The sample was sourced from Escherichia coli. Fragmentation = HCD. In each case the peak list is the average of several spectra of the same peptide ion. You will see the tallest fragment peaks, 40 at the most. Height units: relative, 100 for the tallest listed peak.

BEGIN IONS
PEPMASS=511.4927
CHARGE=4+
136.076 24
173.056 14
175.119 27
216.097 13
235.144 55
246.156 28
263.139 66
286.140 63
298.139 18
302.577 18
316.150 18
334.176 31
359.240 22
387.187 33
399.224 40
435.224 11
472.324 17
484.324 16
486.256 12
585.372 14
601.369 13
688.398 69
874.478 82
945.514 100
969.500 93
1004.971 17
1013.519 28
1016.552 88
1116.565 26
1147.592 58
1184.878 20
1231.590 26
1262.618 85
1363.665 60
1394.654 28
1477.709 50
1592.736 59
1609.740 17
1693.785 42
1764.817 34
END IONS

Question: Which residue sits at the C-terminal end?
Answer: Arginine (R)

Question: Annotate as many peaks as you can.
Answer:
mz,ion
175.12,y1 +R
246.16,y2 +A
359.24,y3 +L
472.32,y4 +L
601.37,y5 +E
688.40,y6 +S
874.48,y7 +W
945.51,y8 +A
1016.55,y9 +A
263.14,b2 +VY
334.18,b3 +A
435.22,b4 +T
235.14,a2
216.10,NT internal
136.08,Imm-Y

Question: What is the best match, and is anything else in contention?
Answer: {"VYATDNTDM(ox)AAWSELLAR": 0.99}

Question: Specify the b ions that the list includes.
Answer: b2, b3 and b4.

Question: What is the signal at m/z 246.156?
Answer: m/z 246.156 is y2: the last 2 residues (AR), charge 1+.

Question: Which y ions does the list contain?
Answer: y1, y2, y3, y4, y5, y6, y7, y8 and y9.

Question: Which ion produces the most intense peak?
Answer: m/z 945.514 is identified as y8, representing the last 8 residues (AWSELLAR), charge 1+.